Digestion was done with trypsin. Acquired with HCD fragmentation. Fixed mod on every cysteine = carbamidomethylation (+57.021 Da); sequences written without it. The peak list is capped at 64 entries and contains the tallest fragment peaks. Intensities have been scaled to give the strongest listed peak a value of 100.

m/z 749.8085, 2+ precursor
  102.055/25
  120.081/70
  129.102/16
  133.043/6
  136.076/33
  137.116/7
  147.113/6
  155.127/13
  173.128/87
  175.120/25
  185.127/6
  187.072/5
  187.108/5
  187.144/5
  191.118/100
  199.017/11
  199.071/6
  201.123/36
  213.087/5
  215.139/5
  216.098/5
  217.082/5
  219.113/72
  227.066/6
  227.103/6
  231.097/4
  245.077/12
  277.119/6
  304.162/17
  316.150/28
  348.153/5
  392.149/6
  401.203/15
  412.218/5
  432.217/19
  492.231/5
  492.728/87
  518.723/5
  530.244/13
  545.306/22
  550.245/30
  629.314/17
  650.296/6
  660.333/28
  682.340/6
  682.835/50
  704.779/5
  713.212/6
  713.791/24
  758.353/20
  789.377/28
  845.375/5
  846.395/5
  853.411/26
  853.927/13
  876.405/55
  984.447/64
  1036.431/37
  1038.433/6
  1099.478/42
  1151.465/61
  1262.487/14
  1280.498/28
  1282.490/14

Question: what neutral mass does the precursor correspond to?
Using (m/z − 1.00728) × 2, the mass is 1497.602 Da.

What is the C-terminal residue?
Arginine (R)

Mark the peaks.
y1 = 175.120; y2 = 304.162; y3 = 432.217; y4 = 545.306; y5 = 660.333; y6 = 789.377; y7 = 876.405; y8 = 1036.431; y8^2 = 518.723; y9 = 1151.465; y10 = 1280.498; b2 = 219.113; b3 = 348.153; y10-H2O = 1262.487; a2 = 191.118; internal-SE-H2O = 199.071; internal-SE = 217.082; internal-EN[Deamidated]-H2O = 227.066; internal-EN[Deamidated] = 245.077; internal-FE = 277.119; immonium E = 102.055; immonium F = 120.081; immonium C(cam) = 133.043

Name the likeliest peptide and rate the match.
AFEN[Deamidated]CSEDLQER (0.99)

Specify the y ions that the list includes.
y1, y2, y3, y4, y5, y6, y7, y8, y9 and y10.

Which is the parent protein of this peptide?
Carbonyl reductase [NADPH] 3 (CBR3, O75828), residues 146 to 157.